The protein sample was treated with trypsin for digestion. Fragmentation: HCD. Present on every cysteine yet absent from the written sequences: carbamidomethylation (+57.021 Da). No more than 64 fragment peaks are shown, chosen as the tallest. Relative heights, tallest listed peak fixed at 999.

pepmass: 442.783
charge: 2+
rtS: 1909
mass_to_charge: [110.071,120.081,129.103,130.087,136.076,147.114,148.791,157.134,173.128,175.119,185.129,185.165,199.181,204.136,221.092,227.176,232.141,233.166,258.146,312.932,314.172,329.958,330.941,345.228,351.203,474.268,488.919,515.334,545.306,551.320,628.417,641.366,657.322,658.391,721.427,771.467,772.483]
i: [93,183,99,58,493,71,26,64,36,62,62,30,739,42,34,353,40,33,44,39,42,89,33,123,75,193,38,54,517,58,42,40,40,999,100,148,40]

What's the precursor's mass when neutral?
Neutral mass: 883.551 Da; formula: (m/z − 1.00728) × 2.

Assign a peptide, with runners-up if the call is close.
* LLLAELGR - 99%

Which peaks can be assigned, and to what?
175.119 y1 | 232.141 y2 | 345.228 y3 | 474.268 y4 | 545.306 y5 | 658.391 y6 | 771.467 y7 | 227.176 b2 | 641.366 y6-NH3 | 199.181 a2 | 157.134 internal-LA-CO | 185.129 internal-LA | 314.172 internal-LAE

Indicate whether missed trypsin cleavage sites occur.
The peptide contains none.

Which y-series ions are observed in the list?
y1, y2, y3, y4, y5, y6 and y7.